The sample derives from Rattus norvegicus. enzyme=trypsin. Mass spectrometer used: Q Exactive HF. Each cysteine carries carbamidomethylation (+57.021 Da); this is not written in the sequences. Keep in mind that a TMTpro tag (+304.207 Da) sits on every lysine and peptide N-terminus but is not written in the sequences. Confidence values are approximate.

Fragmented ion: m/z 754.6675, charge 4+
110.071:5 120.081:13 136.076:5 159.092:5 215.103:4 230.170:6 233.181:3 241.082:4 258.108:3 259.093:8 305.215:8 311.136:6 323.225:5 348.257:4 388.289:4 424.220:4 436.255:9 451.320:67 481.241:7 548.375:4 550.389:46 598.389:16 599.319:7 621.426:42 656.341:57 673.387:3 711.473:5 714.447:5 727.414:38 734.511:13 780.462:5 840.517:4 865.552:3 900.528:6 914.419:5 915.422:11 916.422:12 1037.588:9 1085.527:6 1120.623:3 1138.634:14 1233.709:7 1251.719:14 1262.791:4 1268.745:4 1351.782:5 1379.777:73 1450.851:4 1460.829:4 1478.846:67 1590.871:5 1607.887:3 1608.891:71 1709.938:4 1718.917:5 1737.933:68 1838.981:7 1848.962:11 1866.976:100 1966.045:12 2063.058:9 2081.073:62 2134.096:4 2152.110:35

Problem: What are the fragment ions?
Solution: 451.320 y1 +K, 550.389 y2 +V, 621.426 y3 +A, 734.511 y4 +L, 865.552 y5 +M, 714.447 b4, 900.528 b5 +W, 1037.588 b6 +H, 1138.634 b7 +T, 1251.719 b8 +L, 1379.777 b9 +Q, 1478.846 b10 +V, 1607.887 b11 +E, 1120.623 b7-H2O, 1233.709 b8-H2O, 1460.829 b10-H2O, 1590.871 b11-NH3, 1718.917 b12-H2O, 1848.962 b13-NH3, 2063.058 b15-NH3, 2134.096 b16-NH3, 1351.782 a9, 1450.851 a10, 110.071 immonium H, 159.092 immonium W, 305.215 whole tag

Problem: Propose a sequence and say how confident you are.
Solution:
* PIAQWHTLQVEEEVDAMLAVK (prob. 99%)

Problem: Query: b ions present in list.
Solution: b4, b5, b6, b7, b8, b9, b10 and b11.

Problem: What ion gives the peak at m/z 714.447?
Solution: m/z 714.447 is identified as b4, representing the first 4 residues (PIAQ), charge 1+.